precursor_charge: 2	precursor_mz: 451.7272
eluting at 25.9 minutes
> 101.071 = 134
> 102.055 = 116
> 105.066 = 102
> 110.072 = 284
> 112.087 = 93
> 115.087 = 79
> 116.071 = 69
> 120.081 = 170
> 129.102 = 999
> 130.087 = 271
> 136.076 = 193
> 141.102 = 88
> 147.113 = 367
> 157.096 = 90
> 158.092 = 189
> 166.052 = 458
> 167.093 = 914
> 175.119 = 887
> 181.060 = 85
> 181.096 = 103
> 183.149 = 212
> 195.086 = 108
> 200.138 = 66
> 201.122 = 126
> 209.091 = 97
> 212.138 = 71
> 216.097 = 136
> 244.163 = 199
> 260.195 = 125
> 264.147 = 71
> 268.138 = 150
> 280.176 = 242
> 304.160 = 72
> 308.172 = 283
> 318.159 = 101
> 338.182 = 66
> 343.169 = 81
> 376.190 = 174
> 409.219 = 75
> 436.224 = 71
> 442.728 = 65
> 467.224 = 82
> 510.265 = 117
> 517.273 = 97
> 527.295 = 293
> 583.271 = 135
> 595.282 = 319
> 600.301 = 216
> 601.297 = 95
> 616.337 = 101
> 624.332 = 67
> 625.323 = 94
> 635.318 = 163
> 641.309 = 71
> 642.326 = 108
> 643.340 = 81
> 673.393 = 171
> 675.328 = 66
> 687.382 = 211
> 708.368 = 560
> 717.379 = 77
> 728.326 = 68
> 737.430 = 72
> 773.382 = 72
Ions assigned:
Imm-E: 102.055
Imm-H: 110.072
Imm-R-17: 112.087
a1: 129.102
Imm-Y: 136.076
b1: 157.096
y1-17: 158.092
y1: 175.119
a2: 200.138
y2: 304.160
b4: 436.224
p-18^2+: 442.728
y3: 467.224
y5: 675.328
b6: 728.326
Match: [Formyl]-KAAHYER - speculative, 20%; alternatively K[Formyl]AAHYER - speculative, 10%; alternatively something else - fair, 70%
Localization is not certain.
Measured neutral mass: 901.440 Da

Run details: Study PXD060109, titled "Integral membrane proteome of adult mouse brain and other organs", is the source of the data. Taxonomy: Mus musculus. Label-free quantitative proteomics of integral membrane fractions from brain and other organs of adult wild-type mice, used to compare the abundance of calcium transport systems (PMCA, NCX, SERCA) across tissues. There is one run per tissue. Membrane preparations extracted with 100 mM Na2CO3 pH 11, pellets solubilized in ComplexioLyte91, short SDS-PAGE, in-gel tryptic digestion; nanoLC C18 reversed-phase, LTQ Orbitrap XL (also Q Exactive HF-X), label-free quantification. Sample details: genotype: wild type; material: kidney; extract: integral membrane fraction (carbonate-extracted); time: adult. The enzyme used for digestion was trypsin.